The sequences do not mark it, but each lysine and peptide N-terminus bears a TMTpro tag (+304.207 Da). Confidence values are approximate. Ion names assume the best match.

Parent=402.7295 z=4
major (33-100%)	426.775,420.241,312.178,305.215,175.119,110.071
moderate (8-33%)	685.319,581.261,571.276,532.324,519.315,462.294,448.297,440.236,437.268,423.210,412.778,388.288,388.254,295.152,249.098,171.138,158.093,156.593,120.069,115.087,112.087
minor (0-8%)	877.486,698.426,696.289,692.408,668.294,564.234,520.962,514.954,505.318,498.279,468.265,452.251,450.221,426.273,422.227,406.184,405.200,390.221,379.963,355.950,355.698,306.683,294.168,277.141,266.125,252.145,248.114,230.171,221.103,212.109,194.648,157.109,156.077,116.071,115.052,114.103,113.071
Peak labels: 175.119 is y1 +R, 312.178 is y2 +H, 156.593 is y2 2+, 440.236 is y3 +Q, 571.276 is y4 +M, 685.319 is y5 +N, 420.241 is b1 +D, 426.775 is b2 2+ +K, 462.294 is b3 2+ +A, 519.315 is b4 2+ +N, 157.109 is y1-H2O, 158.093 is y1-NH3, 294.168 is y2-H2O, 295.152 is y2-NH3, 422.227 is y3-H2O, 423.210 is y3-NH3, 212.109 is y3-NH3 2+, 668.294 is y5-NH3, 266.125 is internal QH, 110.071 is imm H, 112.087 is imm R-NH3, 305.215 is whole tag
Peptide candidates:
1. DKANMQHR (0.99)
Modifications: only the fixed ones | Error: +1.9 ppm | Share of listed intensity explained: 63% | Bond coverage: 7 of 7 | Residues whose order the peaks leave open: none

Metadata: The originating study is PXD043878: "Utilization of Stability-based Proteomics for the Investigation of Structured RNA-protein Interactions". Organism(s): Homo sapiens. Sample conditions: strain: LNCaP; material: nuclear lysate. Protease used: trypsin. Which instrument and fragmentation? Orbitrap Exploris 480 and HCD.